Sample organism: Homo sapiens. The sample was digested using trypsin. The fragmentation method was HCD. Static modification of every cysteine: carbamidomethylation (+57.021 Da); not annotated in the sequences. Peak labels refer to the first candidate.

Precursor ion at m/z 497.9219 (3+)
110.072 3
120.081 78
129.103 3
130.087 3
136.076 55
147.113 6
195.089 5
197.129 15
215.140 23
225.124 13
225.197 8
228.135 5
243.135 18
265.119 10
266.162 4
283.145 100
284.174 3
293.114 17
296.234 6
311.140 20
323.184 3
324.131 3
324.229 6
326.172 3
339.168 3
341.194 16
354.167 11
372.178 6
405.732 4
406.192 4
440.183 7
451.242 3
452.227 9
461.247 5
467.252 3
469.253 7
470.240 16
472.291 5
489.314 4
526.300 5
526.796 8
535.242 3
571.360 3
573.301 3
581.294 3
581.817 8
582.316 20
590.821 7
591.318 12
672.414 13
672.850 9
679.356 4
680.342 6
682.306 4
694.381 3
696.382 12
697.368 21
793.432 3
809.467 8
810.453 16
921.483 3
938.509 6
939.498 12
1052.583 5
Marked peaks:
  110.072 immonium H
  120.081 immonium F
  129.103 y(1)-H2O
  130.087 y(1)-NH3
  136.076 immonium Y
  147.113 y(1)
  195.089 int(GH)
  215.140 int(EL-CO)
  225.124 int(EL-H2O)
  243.135 int(EL)
  265.119 int(YE-CO)
  266.162 y(2)-H2O
  283.145 a(2)
  284.174 y(2)
  293.114 int(YE)
  311.140 b(2)
  323.184 y(3)-H2O
  341.194 y(3)
  354.167 int(ELE-H2O)
  372.178 int(ELE)
  405.732 y(7) 2+
  440.183 b(3)
  451.242 y(4)-H2O
  452.227 y(4)-NH3
  461.247 y(8)-H2O 2+
  469.253 y(4)
  526.796 y(9) 2+
  535.242 int(YELE)
  582.316 y(10)-H2O 2+
  591.318 y(10) 2+
  672.850 y(11) 2+
  680.342 y(6)-NH3
  682.306 b(5)
  697.368 y(6)
  793.432 y(7)-NH3
  810.453 y(7)
  921.483 y(8)-H2O
  939.498 y(8)
  1052.583 y(9)
Rank 1: FYELELN[Deamidated]IQGHK
Estimated confidence: 50%
Alternatives: FYELELNIQ[Deamidated]GHK (prob. 45%)
Protein match: Ubiquitin carboxyl-terminal hydrolase 48 (USP48, Q86UV5)
Organism: Homo sapiens